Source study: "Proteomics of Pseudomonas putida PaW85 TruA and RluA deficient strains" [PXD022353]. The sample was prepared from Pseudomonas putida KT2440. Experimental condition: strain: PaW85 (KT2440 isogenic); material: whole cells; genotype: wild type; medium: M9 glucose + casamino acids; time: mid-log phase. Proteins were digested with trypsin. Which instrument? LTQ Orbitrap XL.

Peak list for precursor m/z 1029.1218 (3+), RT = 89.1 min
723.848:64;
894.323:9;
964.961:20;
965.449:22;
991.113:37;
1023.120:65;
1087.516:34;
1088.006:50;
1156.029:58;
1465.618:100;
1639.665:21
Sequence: DWDDDKHSGTPAAQDERPESPIGGPAAEH (prob. 0.60)
Observed mass: 3084.344 Da
What each peak is: y14++ at 723.85 | b7-H2O at 894.32 | y19++ at 964.96 | parent-H2O+++ at 1023.12 | y22++ at 1087.52 | y23++ at 1156.03 | b28++ at 1465.62 | b15 at 1639.67